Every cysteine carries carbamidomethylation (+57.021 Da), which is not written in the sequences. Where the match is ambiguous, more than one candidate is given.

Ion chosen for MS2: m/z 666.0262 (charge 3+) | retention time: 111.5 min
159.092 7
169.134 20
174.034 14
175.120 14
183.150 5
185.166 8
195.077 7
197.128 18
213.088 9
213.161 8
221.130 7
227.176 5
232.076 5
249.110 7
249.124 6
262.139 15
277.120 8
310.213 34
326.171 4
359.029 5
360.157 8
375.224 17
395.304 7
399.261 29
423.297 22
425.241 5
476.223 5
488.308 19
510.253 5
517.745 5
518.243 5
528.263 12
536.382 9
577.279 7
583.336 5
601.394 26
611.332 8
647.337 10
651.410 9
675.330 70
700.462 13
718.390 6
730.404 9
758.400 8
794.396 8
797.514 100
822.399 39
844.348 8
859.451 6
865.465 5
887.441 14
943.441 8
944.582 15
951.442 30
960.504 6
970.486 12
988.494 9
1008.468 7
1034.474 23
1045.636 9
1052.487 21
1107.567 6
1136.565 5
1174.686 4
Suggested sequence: (+26)-RM(ox)PTFFETFPVLLLDK 75%
Assigned peaks:
262.139 → y2
375.224 → y3
488.308 → y4
601.394 → y5
700.462 → y6
797.514 → y7
399.261 → y7^2
944.582 → y8
1045.636 → y9
528.263 → b4
675.330 → b5
822.399 → b6
951.442 → b7
476.223 → b7^2
1052.487 → b8
510.253 → b4-H2O
611.332 → b5-CH4SO
758.400 → b6-CH4SO
887.441 → b7-CH4SO
988.494 → b8-CH4SO
1034.474 → b8-H2O
517.745 → b8-H2O^2
859.451 → b14-NH3^2
647.337 → a5
169.134 → internal-PV-CO
185.166 → internal-VL-CO
197.128 → internal-PV
213.161 → internal-VL
221.130 → internal-TF-CO
227.176 → internal-LL
249.124 → internal-TF
277.120 → internal-FE
310.213 → internal-PVL
423.297 → internal-PVLL
536.382 → internal-PVLLL
651.410 → internal-PVLLLD
518.243 → b8-H2O^2 iso1

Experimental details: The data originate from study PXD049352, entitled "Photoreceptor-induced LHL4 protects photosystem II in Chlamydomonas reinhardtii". The analysed material came from Chlamydomonas reinhardtii. Protease for the digest: trypsin. The spectra were recorded on Orbitrap Exploris 480.